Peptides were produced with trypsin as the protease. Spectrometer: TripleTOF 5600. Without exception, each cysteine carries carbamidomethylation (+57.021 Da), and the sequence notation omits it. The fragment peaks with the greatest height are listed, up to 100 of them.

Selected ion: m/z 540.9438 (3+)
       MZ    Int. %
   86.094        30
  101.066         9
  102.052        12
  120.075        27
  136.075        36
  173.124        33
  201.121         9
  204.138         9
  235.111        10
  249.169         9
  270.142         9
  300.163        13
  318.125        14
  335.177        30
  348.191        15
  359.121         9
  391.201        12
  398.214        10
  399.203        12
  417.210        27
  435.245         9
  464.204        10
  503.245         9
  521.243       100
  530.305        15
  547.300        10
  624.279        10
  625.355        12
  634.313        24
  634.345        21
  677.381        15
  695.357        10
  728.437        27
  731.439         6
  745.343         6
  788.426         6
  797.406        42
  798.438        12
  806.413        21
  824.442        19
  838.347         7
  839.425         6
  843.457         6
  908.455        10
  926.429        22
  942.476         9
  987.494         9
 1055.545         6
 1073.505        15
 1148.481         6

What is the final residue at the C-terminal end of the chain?
That is lysine (K).

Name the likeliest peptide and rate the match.
SLSFLFEYIGEMGK
Match probability: 99%
Other candidates: none found

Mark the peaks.
521.24 is y5; 797.41 is y7; 136.08 is Y immonium; 86.09 is L/I immonium; 335.18 is y3; 417.21 is b4-H2O; 634.31 is y6; 926.43 is y8; 806.41 is b7-H2O; 348.19 is int(LSF); 530.31 is b5-H2O; 677.38 is b6-H2O; 1073.51 is y9; 399.20 is y7(2+); 235.11 is int(SF); 201.12 is b2; 204.14 is y2; 270.14 is b3-H2O; 987.49 is b8

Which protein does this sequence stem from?
Splicing factor 3B subunit 1 (SF3B1, O75533), residues 1150 to 1163.

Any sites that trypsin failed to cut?
No.

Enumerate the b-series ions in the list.
b2 and b8.